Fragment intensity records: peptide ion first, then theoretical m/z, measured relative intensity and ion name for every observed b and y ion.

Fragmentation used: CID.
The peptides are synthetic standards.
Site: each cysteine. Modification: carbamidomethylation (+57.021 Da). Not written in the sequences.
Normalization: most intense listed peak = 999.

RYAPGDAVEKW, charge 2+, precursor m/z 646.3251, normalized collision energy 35
205.097 30 y1
316.674 20 y5^2
320.172 20 b2
333.192 140 y2
366.177 20 b7^2
391.209 150 b3
415.711 20 b8^2
462.235 80 y3
480.233 10 b9^2
544.280 20 b10^2
545.283 20 b5
561.303 20 y4
632.340 230 y5
660.310 440 b6
731.347 230 b7
830.416 679 b8
901.441 90 y8
959.458 999 b9
972.479 10 y9
1087.553 230 b10
1135.542 20 y10

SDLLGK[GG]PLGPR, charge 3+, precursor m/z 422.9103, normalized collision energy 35
175.119 30 y1
203.066 80 b2
270.169 999 y5^2
272.172 50 y2
316.150 230 b3
329.193 280 y3
364.701 390 b6^2
391.238 120 y6^2
413.227 320 b7^2
429.234 90 b4
442.277 100 y4
469.769 60 b8^2
476.290 270 y8^2
486.256 30 b5
532.832 599 y9^2
539.330 879 y5
590.346 30 y10^2
728.394 260 b6

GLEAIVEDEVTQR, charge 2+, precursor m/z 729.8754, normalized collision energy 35
300.155 50 b3
303.178 150 y2
371.193 210 b4
404.225 619 y3
484.277 380 b5
488.241 10 y8^2
503.294 240 y4
544.783 30 y9^2
580.301 30 y10^2
583.345 440 b6
632.336 130 y5
644.823 60 y11^2
701.365 50 y12^2
712.388 480 b7
747.363 390 y6
827.415 100 b8
876.406 659 y7
956.457 180 b9
975.474 999 y8
1055.526 599 b10
1088.558 190 y9
1156.573 190 b11
1159.595 90 y10
1284.632 120 b12
1288.638 10 y11

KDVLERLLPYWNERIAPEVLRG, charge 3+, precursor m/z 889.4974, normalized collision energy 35
444.293 454 y4
505.809 454 y9^2
670.388 454 y6
707.398 91 b11^2
720.391 91 y12^2
741.425 545 y7
801.923 91 y13^2
850.449 999 y14^2
854.509 636 y8
906.991 636 y15^2
963.533 818 y16^2
967.594 363 b8
999.052 272 b16^2
1041.584 182 y17^2
1112.100 727 b18^2
1161.634 454 b19^2
1162.647 91 y19^2
1218.176 272 b20^2
1227.710 91 b10
1656.874 91 b13

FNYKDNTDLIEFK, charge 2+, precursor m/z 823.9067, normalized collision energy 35
294.181 240 y2
382.713 10 y6^2
391.677 10 b6^2
423.224 270 y3
425.182 20 b3
433.237 20 y7^2
442.201 10 b7^2
536.308 210 y4
547.772 30 y9^2
553.277 699 b4
556.256 20 b9^2
611.819 100 y10^2
612.798 30 b10^2
649.392 290 y5
668.304 160 b5
677.320 70 b11^2
693.351 40 y11^2
750.372 360 y12^2
750.854 130 b12^2
764.419 200 y6
782.347 120 b6
865.467 150 y7
883.394 80 b7
979.509 310 y8
998.421 150 b8
1094.536 999 y9
1111.505 140 b9
1222.631 20 y10
1224.589 430 b10
1353.632 200 b11
1500.701 150 b12

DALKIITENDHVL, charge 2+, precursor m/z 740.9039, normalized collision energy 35
300.155 50 b3
368.229 30 y3
428.250 50 b4
470.740 10 y8^2
483.256 20 y4
541.334 180 b5
591.330 110 y10^2
597.299 80 y5
625.822 539 b11^2
647.872 50 y11^2
654.419 180 b6
675.357 999 b12^2
683.390 150 y12^2
726.342 60 y6
755.466 30 b7
827.389 280 y7
884.509 50 b8
940.473 330 y8
998.552 10 b9
1053.557 280 y9
1113.579 110 b10
1181.652 40 y10
1250.638 30 b11

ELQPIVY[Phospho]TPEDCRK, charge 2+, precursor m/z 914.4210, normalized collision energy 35
371.193 30 b3
453.211 20 y7^2
463.245 80 y3
468.245 10 b4
574.726 50 y8^2
578.271 60 y4
581.329 20 b5
624.260 50 y9^2
680.398 80 b6
707.314 20 y5
729.328 380 y11^2
793.358 40 y12^2
804.367 90 y6
841.368 30 b13^2
849.900 60 y13^2
905.415 999 y7
1024.475 40 b8
1148.444 200 y8
1247.513 130 y9
1250.570 20 b10
1360.597 20 y10
1365.597 20 b11
1457.649 110 y11

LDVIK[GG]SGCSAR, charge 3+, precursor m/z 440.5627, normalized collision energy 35
175.119 10 y1
229.118 260 b2
246.156 20 y2
247.113 30 y4^2
275.624 30 y5^2
319.140 150 y6^2
328.187 260 b3
333.188 100 y3
342.208 40 b5^2
385.724 20 b6^2
414.235 40 b7^2
493.219 130 y4
494.250 50 b8^2
496.751 739 y8^2
537.766 110 b9^2
546.285 999 y9^2
550.240 180 y5
603.798 300 y10^2
637.272 150 y6
683.409 50 b5
770.441 10 b6
879.410 10 y7

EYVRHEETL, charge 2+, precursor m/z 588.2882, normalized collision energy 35
233.150 140 y2
293.113 50 b2
343.174 10 b5^2
362.192 20 y3
392.701 20 y6^2
407.696 40 b6^2
442.235 60 y7^2
472.217 320 b7^2
522.741 999 b8^2
523.767 450 y8^2
548.283 130 b4
628.294 100 y5
685.342 110 b5
784.395 120 y6
814.384 130 b6
883.463 60 y7
943.427 240 b7
1044.474 20 b8
1046.526 30 y8

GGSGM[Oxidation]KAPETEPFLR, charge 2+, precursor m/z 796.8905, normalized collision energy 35
288.203 10 y2
351.666 20 b8^2
406.139 10 b5
435.271 20 y3
494.759 40 y8^2
530.277 20 y9^2
531.232 10 b11^2
532.324 839 y4
534.234 60 b6
605.271 140 b7
653.293 10 b13^2
661.367 100 y5
667.842 20 y11^2
696.353 50 y12^2
702.324 20 b8
709.835 20 b14^2
739.869 100 y13^2
762.414 240 y6
768.380 50 y14^2
831.367 90 b9
891.457 50 y7
932.414 30 b10
988.510 999 y8
1059.547 320 y9
1061.457 350 b11
1305.578 20 b13
1418.662 50 b14

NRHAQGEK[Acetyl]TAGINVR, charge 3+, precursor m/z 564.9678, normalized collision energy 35
175.119 10 y1
240.127 10 b4^2
251.161 20 y4^2
271.151 90 b2
274.187 20 y2
304.157 60 b5^2
315.190 10 y6^2
332.667 40 b6^2
365.714 10 y7^2
388.230 130 y3
397.189 160 b7^2
408.210 70 b3
450.767 130 y8^2
479.247 150 b4
482.241 809 b8^2
501.314 110 y4
515.288 80 y9^2
532.765 330 b9^2
543.799 80 y10^2
558.336 999 y5
596.794 120 b11^2
607.306 220 b5
607.828 50 y11^2
629.373 569 y6
643.347 50 y12^2
653.337 90 b12^2
664.327 50 b6
710.358 50 b13^2
711.876 130 y13^2
730.421 589 y7
759.892 70 b14^2
793.370 120 b7
900.526 110 y8
963.476 40 b8
1029.569 10 y9
1086.590 60 y10

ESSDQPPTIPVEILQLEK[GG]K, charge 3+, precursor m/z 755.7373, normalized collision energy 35
493.306 10 y7^2
547.199 40 b5
655.888 60 y10^2
811.480 70 y13^2
860.006 999 y14^2
924.035 10 y15^2
955.437 10 b9